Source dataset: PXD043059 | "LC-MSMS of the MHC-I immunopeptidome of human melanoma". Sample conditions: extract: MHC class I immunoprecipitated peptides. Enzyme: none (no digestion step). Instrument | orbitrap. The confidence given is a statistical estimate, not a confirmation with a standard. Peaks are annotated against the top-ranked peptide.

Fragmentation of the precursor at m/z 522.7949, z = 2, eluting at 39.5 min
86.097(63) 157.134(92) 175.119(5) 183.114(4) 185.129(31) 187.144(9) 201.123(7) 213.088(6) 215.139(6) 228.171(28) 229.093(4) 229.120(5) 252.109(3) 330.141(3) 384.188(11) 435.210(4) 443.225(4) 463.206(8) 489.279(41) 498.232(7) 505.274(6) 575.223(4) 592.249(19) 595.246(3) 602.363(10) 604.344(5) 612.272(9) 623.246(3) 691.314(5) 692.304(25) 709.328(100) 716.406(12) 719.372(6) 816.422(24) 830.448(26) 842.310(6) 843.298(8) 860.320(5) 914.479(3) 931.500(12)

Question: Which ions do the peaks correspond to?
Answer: 86.10 = immonium L/I | 175.12 = y1 | 187.14 = a2 | 215.14 = b2 | 330.14 = internal TNN | 443.23 = b4 | 489.28 = y5 | 602.36 = y6 | 716.41 = y7 | 830.45 = y8 | 914.48 = y9-NH3 | 931.50 = y9

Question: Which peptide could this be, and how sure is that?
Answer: {"ITNNIGSVAR": "confident"}

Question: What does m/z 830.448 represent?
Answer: That peak, m/z 830.448, is y8: the last 8 residues (NNIGSVAR), charge 1+.

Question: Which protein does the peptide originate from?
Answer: Pantothenate kinase 3 (PANK3, Q9H999), residues 297 to 306.

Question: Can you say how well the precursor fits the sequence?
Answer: The calculated value is m/z 522.7935, and the resulting error is +2.8 ppm.

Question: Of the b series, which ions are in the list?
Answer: b2 and b4.